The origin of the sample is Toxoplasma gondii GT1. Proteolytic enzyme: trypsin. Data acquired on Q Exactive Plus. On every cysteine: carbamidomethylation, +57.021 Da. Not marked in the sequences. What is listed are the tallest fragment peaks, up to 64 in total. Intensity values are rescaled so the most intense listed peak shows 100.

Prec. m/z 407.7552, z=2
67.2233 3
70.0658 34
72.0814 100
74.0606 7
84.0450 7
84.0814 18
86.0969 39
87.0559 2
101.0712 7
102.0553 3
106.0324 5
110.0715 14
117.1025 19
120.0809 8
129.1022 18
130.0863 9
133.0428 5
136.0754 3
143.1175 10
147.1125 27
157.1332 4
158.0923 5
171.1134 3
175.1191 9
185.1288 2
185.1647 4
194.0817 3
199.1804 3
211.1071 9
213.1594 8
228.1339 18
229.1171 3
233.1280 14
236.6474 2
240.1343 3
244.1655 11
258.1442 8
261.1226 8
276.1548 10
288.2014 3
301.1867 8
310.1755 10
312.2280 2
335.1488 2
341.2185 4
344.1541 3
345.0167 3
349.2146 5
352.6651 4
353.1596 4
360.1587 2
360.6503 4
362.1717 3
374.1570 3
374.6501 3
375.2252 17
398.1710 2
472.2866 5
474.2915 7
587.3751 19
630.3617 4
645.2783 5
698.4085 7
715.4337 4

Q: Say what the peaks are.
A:
y1 +K 147.1125
y2 +E 276.1548
y3 +V 375.2252
y4 +V 474.2915
y5 +L 587.3751
y6 +Q 715.4337
b2 +VQ 228.1339
b3 +L 341.2185
y1-18 129.1022
y1-17 130.0863
y2-18 258.1442
y6-17 698.4085
y6-18^2+ 349.2146
b2-17 211.1071
int LV-28 185.1647
int LV 213.1594
int VE 229.1171
int LVV 312.2280
Imm-V 72.0814
Imm-E-18 84.0450
Imm-K-17 84.0814
Imm-L/I 86.0969
Imm-Q 101.0712
Imm-E 102.0553

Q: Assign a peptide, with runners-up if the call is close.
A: VQLVVEK (99%)

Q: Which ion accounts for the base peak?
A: For m/z 72.0814, the assignment is Imm-V: the immonium ion of valine.

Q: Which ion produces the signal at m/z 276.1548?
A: m/z 276.1548 is labelled y2, which refers to the last 2 residues (EK), charge 1+.